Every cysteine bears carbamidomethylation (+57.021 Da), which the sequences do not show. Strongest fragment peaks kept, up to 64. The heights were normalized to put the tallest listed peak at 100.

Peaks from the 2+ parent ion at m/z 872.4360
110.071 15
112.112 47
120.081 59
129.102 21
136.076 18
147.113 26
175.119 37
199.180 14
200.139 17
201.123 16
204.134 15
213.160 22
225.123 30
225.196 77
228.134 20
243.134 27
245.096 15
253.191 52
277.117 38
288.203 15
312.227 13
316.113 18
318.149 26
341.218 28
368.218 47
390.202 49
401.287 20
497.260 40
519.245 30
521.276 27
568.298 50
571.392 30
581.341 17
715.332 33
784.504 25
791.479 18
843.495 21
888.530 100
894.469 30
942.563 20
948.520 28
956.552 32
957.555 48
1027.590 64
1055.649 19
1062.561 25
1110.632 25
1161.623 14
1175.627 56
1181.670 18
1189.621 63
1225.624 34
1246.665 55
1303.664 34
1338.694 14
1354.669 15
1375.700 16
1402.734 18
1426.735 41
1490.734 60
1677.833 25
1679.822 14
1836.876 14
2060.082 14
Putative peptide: (ac)-SIFEYNGSALVAM(ox)VGK, 99%
Mods: acetylation on the N-terminus and oxidation on M13
Error: +1.4 ppm
Explained intensity: 21%
Neutral mass: 1742.857 Da
Fragment assignments: 120.081: immonium F, 129.102: y(1)-H2O, 136.076: immonium Y, 147.113: y(1), 204.134: y(2), 225.123: b(2)-H2O, 243.134: b(2), 390.202: b(3), 519.245: b(4), 521.276: y(5), 948.520: y(10), 1062.561: y(11), 1161.623: y(12)-CH4SO, 1225.624: y(12), 1354.669: y(13)

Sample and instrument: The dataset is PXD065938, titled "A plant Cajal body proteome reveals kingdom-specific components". The analysed material came from Nicotiana benthamiana. The study isolates plant Cajal bodies from Nicotiana benthamiana leaves by fluorescence-activated nuclei and particle sorting of coilin-GFP-labelled particles and profiles them by label-free proteomics against nuclear input and negative-control samples. TurboID proximity labelling with Cajal body proteins as baits, against free TurboID, complements the isolated proteome. The deposited runs are search-engine peak list partitions, each pooling spectra from all samples of one experiment. Sample conditions: material: leaf nuclear fractions and isolated Cajal bodies; extract: fluorescence-activated sorted nuclei and particles, crosslink reversed; method: label-free, Orbitrap Exploris 480, top20 HCD; pooled peak list. Protein cleavage by trypsin. Note that fragments of known charge are reported as if singly charged.